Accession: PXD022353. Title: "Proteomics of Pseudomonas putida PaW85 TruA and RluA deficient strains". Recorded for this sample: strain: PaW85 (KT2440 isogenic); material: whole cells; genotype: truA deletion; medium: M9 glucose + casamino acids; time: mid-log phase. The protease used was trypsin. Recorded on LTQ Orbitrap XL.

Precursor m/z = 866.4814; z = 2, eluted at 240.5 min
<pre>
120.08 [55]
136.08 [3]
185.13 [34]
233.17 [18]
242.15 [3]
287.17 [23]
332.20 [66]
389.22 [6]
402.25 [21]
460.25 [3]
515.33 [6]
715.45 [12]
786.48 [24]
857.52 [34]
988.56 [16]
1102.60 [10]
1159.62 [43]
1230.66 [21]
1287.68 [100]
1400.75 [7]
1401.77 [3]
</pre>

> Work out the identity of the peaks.
402.25 = y(4); 515.33 = y(5); 715.45 = y(7); 786.48 = y(8); 857.52 = y(9); 988.56 = y(10); 1102.60 = y(11); 1159.62 = y(12); 1230.66 = y(13); 1287.68 = y(14); 1400.75 = y(15); 185.13 = b(2); 332.20 = b(3); 242.15 = int. IGA; 389.22 = int. AFIG; 120.08 = imm(F)

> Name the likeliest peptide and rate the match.
1. IAFIGAGNMAASLIGGLR	0.99

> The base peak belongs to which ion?
m/z 1287.68: y(14), the last 14 residues (GAGNMAASLIGGLR), charge 1+.